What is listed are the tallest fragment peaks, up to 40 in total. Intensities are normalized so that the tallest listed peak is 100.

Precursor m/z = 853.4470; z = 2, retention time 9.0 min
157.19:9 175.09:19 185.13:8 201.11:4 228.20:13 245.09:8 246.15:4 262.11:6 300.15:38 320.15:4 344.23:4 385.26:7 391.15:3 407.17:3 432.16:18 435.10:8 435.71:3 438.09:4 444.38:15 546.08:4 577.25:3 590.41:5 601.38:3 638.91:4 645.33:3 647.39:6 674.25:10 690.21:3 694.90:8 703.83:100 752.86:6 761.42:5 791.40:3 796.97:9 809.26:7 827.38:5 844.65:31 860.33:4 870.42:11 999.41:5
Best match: LADINYEGRLEAVSR
Probability: 99%
Alternatives: -
Modifications: none
Calculated monoisotopic mass: 1704.8795 Da
Explained intensity: 78%
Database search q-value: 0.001
Precursor neutral mass: 1704.879 Da
Explained peaks:
157.19 9 a2
175.09 19 y1
185.13 8 b2
201.11 4 none
228.20 13 none
245.09 8 y2-NH3
246.15 4 none
262.11 6 y2
300.15 38 b3
320.15 4 none
344.23 4 y3-NH3
385.26 7 a4
391.15 3 none
407.17 3 none
432.16 18 y4
435.10 8 none
435.71 3 none
438.09 4 none
444.38 15 y8++
546.08 4 none
577.25 3 none
590.41 5 y10++
601.38 3 none
638.91 4 none
645.33 3 none
647.39 6 y11++
674.25 10 y6
690.21 3 b6
694.90 8 none
703.83 100 y12++
752.86 6 none
761.42 5 y13++
791.40 3 a7
796.97 9 y14++
809.26 7 none
827.38 5 none
844.65 31 parent-H2O++
860.33 4 none
870.42 11 y8-NH3
999.41 5 y9-NH3

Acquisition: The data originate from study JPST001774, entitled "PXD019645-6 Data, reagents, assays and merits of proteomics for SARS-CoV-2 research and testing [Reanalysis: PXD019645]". The data also support Vero E6 genome annotation and spectral libraries for DIA and PRM assays of viral proteins. The peptides result from digestion with trypsin. The instrument was Orbitrap Fusion Lumos. Expect fragment mass errors of up to 0.5 m/z.